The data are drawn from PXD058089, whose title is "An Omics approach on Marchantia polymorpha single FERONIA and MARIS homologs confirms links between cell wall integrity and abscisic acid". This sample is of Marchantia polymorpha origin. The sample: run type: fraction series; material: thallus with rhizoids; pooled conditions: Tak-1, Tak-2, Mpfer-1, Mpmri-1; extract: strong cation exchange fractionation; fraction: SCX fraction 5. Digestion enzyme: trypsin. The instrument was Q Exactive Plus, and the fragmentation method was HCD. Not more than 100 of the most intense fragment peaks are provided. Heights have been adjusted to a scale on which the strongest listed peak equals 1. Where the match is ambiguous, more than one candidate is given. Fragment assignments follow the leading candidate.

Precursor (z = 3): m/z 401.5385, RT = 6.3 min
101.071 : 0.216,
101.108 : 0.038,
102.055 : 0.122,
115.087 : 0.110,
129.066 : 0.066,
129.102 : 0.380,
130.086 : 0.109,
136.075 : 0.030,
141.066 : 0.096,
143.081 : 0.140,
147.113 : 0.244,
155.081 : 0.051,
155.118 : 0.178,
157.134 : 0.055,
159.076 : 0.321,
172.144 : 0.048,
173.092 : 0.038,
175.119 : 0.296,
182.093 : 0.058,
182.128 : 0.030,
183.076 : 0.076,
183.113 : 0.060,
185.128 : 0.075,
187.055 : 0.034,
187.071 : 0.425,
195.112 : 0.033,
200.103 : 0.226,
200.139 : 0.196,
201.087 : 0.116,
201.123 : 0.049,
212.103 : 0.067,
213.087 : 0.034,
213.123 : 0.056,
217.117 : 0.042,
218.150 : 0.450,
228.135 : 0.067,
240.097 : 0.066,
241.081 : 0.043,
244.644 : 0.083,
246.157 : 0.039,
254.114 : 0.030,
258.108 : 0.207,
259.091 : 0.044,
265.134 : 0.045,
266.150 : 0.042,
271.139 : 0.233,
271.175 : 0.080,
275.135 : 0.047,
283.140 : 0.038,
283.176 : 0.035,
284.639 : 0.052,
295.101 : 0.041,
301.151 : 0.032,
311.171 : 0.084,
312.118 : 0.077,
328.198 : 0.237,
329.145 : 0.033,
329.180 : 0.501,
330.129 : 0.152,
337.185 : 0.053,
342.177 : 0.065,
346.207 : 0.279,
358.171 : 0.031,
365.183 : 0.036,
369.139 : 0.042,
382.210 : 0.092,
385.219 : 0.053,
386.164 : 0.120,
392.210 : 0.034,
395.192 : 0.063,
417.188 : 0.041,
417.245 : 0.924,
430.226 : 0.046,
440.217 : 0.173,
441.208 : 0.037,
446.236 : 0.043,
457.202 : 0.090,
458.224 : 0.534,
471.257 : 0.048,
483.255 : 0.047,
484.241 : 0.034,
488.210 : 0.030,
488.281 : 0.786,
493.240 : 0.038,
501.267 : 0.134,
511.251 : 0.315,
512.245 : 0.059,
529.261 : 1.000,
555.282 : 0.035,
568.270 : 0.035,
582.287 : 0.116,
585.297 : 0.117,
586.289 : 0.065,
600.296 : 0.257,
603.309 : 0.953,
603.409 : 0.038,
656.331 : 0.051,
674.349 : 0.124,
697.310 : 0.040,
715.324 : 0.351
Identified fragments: y1 +K 147.113 | y2 +A 218.150 | y3 +Q 346.207 | y4 +A 417.245 | y5 +A 488.281 | y5^2 244.644 | y6 +D 603.309 | y7 +A 674.349 | b2 +KA 200.139 | b3 +E 329.180 | b4 +E 458.224 | b5 +A 529.261 | b5^2 265.134 | b6 +A 600.296 | b7 +D 715.324 | y1-18 129.102 | y1-17 130.086 | y2-17 201.123 | y3-18 328.198 | y5-17 471.257 | y6-18 585.297 | y7-18 656.331 | b2-18 182.128 | b2-17 183.113 | b3-18 311.171 | b4-18 440.217 | b5-18 511.251 | b6-18 582.287 | b7-18 697.310 | a1 101.108 | a2 172.144 | a4 430.226 | a5 501.267 | int AA-28 115.087 | int AA 143.081 | int AD-28 159.076 | int AE-28 173.092 | int AE-18 183.076 | int AD 187.071 | int AQ 200.103 | int AE 201.087 | int EE-18 241.081 | int AAD 258.108 | int EE 259.091 | int AAQ 271.139 | int AEE-18 312.118 | int AADA 329.145 | int AEE 330.129 | int AAQA 342.177 | int DAAQ 386.164 | immonium Q 101.071 | immonium E 102.055
Peptide matches:
1. KAEEAADAAQAK [firm, 99%]
Bonds covered: 10 of 11
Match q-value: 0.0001
Protein match: Uncharacterized protein (Mp_5g09040, A0AAF6BGG7)